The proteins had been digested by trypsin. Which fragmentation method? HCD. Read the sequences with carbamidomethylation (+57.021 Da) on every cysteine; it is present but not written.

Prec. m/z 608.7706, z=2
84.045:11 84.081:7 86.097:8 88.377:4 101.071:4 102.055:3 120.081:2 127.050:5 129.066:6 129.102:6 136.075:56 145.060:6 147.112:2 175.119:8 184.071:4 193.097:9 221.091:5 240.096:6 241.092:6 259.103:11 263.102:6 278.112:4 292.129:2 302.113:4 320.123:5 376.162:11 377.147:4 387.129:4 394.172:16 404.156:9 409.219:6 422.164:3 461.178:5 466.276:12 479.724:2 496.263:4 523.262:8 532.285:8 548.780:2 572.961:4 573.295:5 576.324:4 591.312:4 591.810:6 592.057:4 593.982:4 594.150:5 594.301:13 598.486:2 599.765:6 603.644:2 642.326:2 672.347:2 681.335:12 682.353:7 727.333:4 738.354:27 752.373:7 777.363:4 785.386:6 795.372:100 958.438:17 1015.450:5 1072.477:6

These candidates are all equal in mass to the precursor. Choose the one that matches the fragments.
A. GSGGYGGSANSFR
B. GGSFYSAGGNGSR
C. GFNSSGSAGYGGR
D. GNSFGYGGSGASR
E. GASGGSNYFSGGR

Candidate A. A count of matched b and y ions gives 14 for A, 2 for B, 1 for C, 4 for D and 3 for E.

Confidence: 99%
Peak assignments:
| m/z | ion |
|---|---|
| 120.081 | Imm-F |
| 127.050 | b2-18 |
| 136.075 | Imm-Y |
| 145.060 | b2 |
| 175.119 | y1 |
| 184.071 | b3-18 |
| 193.097 | int. GY-28 |
| 221.091 | int. GY |
| 241.092 | b4-18 |
| 259.103 | b4 |
| 278.112 | int. GGY |
| 394.172 | a5 |
| 404.156 | b5-18 |
| 409.219 | y3 |
| 422.164 | b5 |
| 461.178 | b6-18 |
| 479.724 | y9^2+ |
| 523.262 | y4 |
| 594.301 | y5 |
| 599.765 | precursor-18^2+ |
| 681.335 | y6 |
| 738.354 | y7 |
| 777.363 | y8-18 |
| 795.372 | y8 |
| 958.438 | y9 |
| 1015.450 | y10 |
| 1072.477 | y11 |